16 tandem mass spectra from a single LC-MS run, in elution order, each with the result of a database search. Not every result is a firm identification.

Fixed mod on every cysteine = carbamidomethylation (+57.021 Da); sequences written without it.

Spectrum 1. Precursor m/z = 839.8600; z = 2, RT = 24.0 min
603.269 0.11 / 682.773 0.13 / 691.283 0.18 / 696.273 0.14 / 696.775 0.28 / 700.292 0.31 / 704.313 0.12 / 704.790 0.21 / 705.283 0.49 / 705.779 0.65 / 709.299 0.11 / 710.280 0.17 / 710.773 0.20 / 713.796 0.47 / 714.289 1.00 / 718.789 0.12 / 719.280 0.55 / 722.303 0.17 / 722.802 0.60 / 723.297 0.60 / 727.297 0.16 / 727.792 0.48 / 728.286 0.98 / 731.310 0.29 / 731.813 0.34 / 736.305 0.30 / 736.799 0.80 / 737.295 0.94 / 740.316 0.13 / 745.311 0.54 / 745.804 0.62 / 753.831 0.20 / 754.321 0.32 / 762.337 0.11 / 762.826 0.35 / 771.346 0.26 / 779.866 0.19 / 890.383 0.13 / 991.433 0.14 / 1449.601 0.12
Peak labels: y5 603.269, y6 704.313, y8 890.383, y9 991.433, y13 1449.601
Candidates, best first:
  TQNSQETGETPDSER | good

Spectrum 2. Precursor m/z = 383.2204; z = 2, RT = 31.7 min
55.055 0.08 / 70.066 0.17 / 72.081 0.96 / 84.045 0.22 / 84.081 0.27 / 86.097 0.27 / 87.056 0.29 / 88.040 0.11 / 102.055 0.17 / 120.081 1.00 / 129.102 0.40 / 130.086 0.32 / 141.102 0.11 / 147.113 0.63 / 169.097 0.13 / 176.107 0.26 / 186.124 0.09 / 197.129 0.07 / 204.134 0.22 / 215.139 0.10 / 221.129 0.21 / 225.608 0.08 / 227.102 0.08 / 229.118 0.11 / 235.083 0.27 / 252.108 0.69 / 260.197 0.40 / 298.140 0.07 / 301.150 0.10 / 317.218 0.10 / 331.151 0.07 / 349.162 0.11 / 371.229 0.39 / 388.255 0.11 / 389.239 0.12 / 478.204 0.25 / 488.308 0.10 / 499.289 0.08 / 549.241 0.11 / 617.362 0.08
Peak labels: imm(Q-17) 84.045, imm(K-17) 84.081, imm(L/I) 86.097, imm(F) 120.081, y1-18 129.102, y1-17 130.086, y1 147.113, y2-18 186.124, y2 204.134, a2 221.129, int TQA 301.150, y3 317.218, y4-17 371.229, y4 388.255, y5-17 499.289, y6 617.362
Candidates, best first:
  FTQAIGK selected as M+1 | firm

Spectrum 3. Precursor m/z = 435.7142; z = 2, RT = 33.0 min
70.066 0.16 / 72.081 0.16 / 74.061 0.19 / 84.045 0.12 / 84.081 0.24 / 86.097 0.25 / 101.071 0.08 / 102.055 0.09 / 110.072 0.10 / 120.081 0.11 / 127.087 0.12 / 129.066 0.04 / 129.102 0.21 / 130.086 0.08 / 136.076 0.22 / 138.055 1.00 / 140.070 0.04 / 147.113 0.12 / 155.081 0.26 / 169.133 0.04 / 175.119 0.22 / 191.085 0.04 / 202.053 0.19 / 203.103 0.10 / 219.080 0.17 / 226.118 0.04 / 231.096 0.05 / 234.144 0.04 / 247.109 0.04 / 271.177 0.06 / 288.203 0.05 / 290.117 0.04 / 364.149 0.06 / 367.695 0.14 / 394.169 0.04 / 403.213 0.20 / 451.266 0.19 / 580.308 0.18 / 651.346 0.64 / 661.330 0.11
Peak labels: imm(E-18) 84.045, imm(L/I) 86.097, imm(E) 102.055, imm(Y) 136.076, b2-64 155.081, y1 175.119, a2 191.085, b2 219.080, b3-64 226.118, y2-17 271.177, y2 288.203, b3 290.117, int AEY 364.149, p-64^2 403.213, y3 451.266, y4 580.308, y5 651.346
Candidates, best first:
  AM(ox)AEYIR selected as M+1 | firm

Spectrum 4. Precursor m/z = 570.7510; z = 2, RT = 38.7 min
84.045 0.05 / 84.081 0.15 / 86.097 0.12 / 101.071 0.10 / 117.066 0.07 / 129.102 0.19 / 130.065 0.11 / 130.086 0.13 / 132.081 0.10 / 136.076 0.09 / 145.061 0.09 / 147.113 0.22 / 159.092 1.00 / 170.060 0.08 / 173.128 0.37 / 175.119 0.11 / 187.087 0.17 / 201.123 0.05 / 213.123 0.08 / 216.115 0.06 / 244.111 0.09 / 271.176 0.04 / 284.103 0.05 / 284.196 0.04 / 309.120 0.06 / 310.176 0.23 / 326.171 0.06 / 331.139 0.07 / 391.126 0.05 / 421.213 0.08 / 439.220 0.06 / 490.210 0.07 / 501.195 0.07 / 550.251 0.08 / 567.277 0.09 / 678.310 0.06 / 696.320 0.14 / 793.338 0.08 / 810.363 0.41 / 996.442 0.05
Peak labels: imm(E-18) 84.045, imm(K-17) 84.081, imm(Q) 101.071, a2 117.066, y1-18 129.102, y1-17 130.086, imm(Y) 136.076, b2 145.061, y1 147.113, imm(W) 159.092, y2 310.176, b3 331.139, y3 439.220, y7-17^2 490.210, int NEQE 501.195, y4-17 550.251, y4 567.277, y5-18 678.310, y5 696.320, y6-17 793.338, y6 810.363, y7 996.442
Candidates, best first:
  SGWNEQEYK | firm

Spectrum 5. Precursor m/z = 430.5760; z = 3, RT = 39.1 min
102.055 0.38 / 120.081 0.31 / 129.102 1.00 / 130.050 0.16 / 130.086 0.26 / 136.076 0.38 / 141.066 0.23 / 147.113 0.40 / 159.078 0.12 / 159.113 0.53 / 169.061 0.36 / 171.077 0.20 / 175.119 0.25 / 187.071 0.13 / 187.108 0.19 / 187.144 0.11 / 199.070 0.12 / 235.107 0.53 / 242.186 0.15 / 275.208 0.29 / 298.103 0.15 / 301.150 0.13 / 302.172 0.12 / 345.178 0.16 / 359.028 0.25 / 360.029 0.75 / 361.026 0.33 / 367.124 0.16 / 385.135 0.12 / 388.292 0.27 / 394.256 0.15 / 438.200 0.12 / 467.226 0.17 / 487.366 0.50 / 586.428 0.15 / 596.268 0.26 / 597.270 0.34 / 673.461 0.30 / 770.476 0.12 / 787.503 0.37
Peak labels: a1 102.055, y1-18 129.102, y1-17 130.086, y1 147.113, a2 159.078, b2-18 169.061, b2 187.071, y2 275.208, b3-18 298.103, int SVN 301.150, b4-18 385.135, y3 388.292, y7^2 394.256, y5 586.428, y6 673.461, y7-17 770.476, y7 787.503
Candidates, best first:
  EGESVNSVVLKK selected as M+1 | firm

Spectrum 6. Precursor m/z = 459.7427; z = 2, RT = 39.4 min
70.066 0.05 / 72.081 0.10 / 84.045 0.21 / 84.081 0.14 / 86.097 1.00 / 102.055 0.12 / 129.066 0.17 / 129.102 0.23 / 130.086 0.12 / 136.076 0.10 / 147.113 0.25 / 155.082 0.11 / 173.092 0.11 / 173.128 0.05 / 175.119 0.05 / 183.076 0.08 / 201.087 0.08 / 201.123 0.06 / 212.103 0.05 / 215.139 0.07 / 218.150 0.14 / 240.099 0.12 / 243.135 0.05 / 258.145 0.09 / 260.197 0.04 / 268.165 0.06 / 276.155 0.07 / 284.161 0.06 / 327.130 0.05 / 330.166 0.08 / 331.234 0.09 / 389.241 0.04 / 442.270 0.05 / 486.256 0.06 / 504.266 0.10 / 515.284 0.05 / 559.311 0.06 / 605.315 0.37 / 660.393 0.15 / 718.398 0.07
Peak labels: imm(E-18) 84.045, imm(K-17) 84.081, imm(L/I) 86.097, a1 102.055, y1-18 129.102, y1-17 130.086, y1 147.113, a2 173.092, b2-18 183.076, b2 201.087, int IT 215.139, int IE 243.135, y2-18 258.145, y2 276.155, int ITS(fo) 330.166, y3 389.241, y4-18 486.256, y4 504.266, y5 605.315, y6 718.398
Candidates, best first:
  EAITS(fo)IEK | good

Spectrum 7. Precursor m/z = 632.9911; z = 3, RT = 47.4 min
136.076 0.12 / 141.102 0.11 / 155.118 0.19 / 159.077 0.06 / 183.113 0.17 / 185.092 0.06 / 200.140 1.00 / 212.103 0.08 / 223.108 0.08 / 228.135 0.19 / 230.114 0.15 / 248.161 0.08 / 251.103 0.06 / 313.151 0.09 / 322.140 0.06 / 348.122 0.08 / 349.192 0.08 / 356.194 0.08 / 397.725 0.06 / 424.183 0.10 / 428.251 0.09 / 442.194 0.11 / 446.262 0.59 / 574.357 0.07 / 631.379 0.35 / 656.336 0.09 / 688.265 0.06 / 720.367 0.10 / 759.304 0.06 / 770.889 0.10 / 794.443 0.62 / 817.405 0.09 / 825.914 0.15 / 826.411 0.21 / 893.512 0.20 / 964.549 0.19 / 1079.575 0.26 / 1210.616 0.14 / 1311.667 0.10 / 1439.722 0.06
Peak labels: imm(Y) 136.076, int TG 159.077, a2 200.140, int QT-18 212.103, b2 228.135, int QT 230.114, y2 248.161, int TMD 348.122, b3 356.194, y7^2 397.725, y4-18 428.251, y4 446.262, y5 574.357, y6 631.379, y12^2 656.336, y14^2 720.367, y15^2 770.889, y7 794.443, y16-18^2 825.914, y16-17^2 826.411, y8 893.512, y9 964.549, y10 1079.575, y11 1210.616, y12 1311.667, y14 1439.722
Candidates, best first:
  NIQTGATMDAVYGKPTTK selected as M+1 | firm

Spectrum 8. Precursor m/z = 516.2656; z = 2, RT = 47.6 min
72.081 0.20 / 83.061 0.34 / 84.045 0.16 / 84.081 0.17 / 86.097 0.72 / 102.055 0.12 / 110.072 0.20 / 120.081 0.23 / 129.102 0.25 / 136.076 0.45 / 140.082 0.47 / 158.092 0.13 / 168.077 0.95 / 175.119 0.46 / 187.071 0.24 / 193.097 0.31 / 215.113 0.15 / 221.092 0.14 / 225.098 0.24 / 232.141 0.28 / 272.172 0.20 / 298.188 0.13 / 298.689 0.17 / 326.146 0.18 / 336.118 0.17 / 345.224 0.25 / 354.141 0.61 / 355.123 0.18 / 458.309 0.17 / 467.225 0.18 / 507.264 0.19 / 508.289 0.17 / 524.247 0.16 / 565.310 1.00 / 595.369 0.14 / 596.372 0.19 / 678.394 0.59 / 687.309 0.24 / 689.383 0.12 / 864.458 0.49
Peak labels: imm(Q-17) 84.045, imm(L/I) 86.097, imm(Y) 136.076, a2 158.092, b2-18 168.077, y1 175.119, int GY-28 193.097, a3 215.113, int GY 221.092, b3-18 225.098, y2 232.141, a4 326.146, y3 345.224, b4 354.141, b5 467.225, p-18^2 507.264, y4 508.289, b6 524.247, y5 565.310, y6 678.394, b7 687.309
Candidates, best first:
  QGGE(-h2o)LGYIGR | speculative

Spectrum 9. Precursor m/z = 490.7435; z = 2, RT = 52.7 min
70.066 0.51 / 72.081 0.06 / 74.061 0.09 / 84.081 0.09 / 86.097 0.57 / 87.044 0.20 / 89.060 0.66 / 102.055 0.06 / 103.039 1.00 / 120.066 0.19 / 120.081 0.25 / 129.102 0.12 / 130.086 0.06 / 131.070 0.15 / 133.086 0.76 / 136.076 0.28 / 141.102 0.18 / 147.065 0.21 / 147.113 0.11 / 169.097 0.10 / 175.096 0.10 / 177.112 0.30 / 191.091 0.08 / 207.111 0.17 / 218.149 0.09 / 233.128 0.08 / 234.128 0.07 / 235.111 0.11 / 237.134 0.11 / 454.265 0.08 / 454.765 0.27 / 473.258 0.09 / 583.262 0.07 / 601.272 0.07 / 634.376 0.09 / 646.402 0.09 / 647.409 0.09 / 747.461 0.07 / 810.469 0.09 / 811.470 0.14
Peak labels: imm(V) 72.081, imm(T) 74.061, imm(L/I) 86.097, y1-18 102.055, y1 120.066, imm(F) 120.081, imm(Y) 136.076, b2 237.134, b5-18 583.262, b5 601.272
Candidates, best first:
  VHYNSFIT | tentative

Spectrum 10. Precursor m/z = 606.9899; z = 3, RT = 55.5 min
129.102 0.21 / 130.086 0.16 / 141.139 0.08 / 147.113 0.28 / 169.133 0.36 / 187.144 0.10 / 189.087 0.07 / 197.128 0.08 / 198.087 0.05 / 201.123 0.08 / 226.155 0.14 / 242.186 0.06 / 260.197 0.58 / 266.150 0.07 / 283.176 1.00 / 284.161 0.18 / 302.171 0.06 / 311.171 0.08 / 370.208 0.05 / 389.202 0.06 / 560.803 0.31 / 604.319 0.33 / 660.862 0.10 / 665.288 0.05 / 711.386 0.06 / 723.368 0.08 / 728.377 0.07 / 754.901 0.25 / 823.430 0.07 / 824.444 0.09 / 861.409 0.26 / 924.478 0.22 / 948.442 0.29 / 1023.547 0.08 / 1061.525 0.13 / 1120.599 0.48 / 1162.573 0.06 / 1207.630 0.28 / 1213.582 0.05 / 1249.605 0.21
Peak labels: y1-18 129.102, y1-17 130.086, y1 147.113, int T(-h2o)I-28 169.133, int ST 189.087, int T(-h2o)I 197.128, b3 198.087, int IS 201.123, y2-18 242.186, y2 260.197, int T(-h2o)IS-18 266.150, a4 283.176, int T(-h2o)IS 284.161, int IST 302.171, b4 311.171, int STIS 389.202, y9^2 560.803, y10^2 604.319, y11^2 660.862, y12^2 711.386, y13^2 754.901, y6 823.430, y7 924.478, y8 1023.547, y9 1120.599, y10 1207.630
Candidates, best first:
  GGT(-h2o)ISTISPVTYREDIK | good

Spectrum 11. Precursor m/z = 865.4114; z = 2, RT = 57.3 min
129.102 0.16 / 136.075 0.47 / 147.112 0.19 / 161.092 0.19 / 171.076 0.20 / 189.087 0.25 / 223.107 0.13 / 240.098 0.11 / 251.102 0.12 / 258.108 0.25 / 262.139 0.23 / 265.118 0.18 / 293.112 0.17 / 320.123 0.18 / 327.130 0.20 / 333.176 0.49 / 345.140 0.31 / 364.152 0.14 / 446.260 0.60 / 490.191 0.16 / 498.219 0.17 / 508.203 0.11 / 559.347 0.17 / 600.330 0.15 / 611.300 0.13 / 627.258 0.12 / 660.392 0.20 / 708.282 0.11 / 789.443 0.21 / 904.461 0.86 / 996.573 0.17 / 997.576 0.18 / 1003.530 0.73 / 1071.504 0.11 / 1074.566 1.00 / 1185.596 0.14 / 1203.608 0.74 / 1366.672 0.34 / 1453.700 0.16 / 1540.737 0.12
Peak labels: y1-18 129.102, imm(Y) 136.075, y1 147.112, a2 161.092, b2-18 171.076, b2 189.087, int SY-28 223.107, int SY 251.102, b3-18 258.108, y2 262.139, int YE-28 265.118, int YE 293.112, y3 333.176, b4-18 345.140, int YEA 364.152, y4 446.260, b5-18 508.203, y5 559.347, y6 660.392, b7-18 708.282, y8 904.461, y9 1003.530, y10 1074.566, y11-18 1185.596, y11 1203.608, y12 1366.672, y13 1453.700, y14 1540.737
Candidates, best first:
  TSSSYEAVDETIIADK selected as M+1 | firm

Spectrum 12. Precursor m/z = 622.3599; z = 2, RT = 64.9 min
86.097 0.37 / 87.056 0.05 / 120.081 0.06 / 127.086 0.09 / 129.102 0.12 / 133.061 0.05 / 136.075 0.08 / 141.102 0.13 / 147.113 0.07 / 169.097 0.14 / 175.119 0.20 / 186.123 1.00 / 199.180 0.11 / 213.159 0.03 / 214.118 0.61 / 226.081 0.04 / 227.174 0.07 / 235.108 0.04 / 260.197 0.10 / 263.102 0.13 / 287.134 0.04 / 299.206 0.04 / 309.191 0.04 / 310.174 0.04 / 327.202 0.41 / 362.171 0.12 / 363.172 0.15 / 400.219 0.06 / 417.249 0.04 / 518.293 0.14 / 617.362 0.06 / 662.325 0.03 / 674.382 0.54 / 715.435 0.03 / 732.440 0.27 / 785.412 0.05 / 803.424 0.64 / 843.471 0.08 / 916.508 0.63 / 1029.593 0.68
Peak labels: imm(L/I) 86.097, a1 87.056, y1 175.119, a2 186.123, int LL-28 199.180, int VL 213.159, b2 214.118, int LL 227.174, y2-17 287.134, a3 299.206, b3-18 309.191, b3-17 310.174, b3 327.202, y3-17 400.219, y3 417.249, y4 518.293, y5 617.362, y6 674.382, y7-18 785.412, y7 803.424, y8 916.508, y9 1029.593
Candidates, best first:
  NVLLEGVTLER selected as M+1 | firm

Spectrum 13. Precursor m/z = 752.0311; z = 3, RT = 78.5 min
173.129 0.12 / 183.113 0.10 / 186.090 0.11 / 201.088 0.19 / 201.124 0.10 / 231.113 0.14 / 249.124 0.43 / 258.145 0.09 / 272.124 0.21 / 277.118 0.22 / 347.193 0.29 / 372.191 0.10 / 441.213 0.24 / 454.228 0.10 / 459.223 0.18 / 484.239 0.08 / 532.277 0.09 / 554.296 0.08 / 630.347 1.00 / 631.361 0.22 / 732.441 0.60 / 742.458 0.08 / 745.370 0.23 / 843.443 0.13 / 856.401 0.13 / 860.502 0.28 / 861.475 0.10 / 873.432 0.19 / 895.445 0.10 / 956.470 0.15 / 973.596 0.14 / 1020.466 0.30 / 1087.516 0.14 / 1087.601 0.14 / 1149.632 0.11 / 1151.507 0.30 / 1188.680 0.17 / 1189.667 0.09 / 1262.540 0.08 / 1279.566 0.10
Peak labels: int LS-28 173.129, int LS-18 183.113, int AE 201.088, int LS 201.124, a2 249.124, y2-18 258.145, int AEA 272.124, b2 277.118, y3 347.193, b3-18 372.191, b4-18 459.223, int PSVAE 484.239, y6 630.347, y7 745.370, y8-17 856.401, y8 873.432, y9-64 956.470, y9 1020.466, y10-64 1087.516, y10 1151.507, y11-17 1262.540, y11 1279.566
Candidates, best first:
  EFLSIAEALQMM(ox)QDPSVAEK selected as M+1 | good

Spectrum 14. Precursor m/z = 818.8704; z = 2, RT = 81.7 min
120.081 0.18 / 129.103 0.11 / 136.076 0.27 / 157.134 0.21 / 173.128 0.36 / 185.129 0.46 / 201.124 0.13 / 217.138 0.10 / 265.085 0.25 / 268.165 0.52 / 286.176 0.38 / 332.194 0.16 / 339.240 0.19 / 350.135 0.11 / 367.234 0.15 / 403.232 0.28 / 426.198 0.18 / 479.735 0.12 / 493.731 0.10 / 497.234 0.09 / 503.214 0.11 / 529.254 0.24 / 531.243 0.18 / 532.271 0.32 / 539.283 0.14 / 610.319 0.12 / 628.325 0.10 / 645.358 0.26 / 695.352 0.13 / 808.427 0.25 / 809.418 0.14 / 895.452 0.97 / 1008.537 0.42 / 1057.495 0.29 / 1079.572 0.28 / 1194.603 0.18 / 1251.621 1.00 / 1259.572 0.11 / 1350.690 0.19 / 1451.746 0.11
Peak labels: imm(Y) 136.076, y2 265.085, b3 350.135, b10 1057.495, b12 1259.572
Candidates, best first:
  EGYTNPNPIAMALMD | fair

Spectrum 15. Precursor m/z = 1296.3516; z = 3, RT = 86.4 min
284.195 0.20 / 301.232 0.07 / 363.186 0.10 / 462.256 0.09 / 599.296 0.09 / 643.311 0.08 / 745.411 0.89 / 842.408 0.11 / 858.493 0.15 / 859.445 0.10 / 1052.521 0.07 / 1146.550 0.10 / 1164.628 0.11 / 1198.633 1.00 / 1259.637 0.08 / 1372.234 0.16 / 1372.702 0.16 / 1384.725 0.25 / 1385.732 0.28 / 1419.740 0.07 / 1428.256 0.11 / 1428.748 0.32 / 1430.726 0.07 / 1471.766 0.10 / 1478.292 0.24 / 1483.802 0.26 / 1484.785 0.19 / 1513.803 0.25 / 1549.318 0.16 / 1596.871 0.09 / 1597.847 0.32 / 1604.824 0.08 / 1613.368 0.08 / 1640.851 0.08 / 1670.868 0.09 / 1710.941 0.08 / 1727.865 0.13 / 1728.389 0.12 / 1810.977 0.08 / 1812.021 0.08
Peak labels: b3 284.195, y3 363.186, y4 462.256, b6-17 643.311, y7 745.411, b8-17 842.408, y8 858.493, b8 859.445, y11 1198.633, y13 1384.725, y13 iso1 1385.732, y26-18^2 1419.740, y26^2 1428.748, y27^2 1478.292, y14 1483.802, y28^2 1513.803, y29^2 1549.318, y15 1596.871, y30-17^2 1604.824, y30^2 1613.368, y31^2 1670.868, y32^2 1727.865
Candidates, best first:
  GILFNDQAAVLN(deam)TSYITDHTLIVSVPNEIPSVVTDK selected as M+2 | good

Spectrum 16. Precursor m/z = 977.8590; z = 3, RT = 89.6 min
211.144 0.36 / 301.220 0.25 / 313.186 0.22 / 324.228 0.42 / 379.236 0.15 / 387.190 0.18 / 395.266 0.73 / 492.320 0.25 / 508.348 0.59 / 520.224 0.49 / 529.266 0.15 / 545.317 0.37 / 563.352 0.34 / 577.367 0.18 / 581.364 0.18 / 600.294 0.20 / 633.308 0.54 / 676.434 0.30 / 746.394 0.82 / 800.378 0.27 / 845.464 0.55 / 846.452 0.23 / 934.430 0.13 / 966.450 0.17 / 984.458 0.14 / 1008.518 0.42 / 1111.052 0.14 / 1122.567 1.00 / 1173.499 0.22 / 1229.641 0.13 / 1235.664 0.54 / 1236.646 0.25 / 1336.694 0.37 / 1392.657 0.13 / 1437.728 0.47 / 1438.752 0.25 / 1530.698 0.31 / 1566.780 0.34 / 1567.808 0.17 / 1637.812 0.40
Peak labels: int PI 211.144, int PII 324.228, b4-18 379.236, y3-18 387.190, int PIIA 395.266, b5-18 492.320, int PIIAL 508.348, y4 520.224, b6-18 563.352, b6 581.364, y5 633.308, b7-18 676.434, y6 746.394, y7 845.464, y8 1008.518, y9 1122.567, y10 1235.664, y11 1336.694, y12 1437.728, y13 1566.780, y14 1637.812
Candidates, best first:
  SVPIIALPTTAGTAAETTINYVIIDEEK selected as M+1 | good

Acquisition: The sample originates from Segatella baroniae B14. Sample details: strain: B14; material: cells; medium: M2-B. The sample was digested using trypsin. Setup: Q Exactive HF, HCD.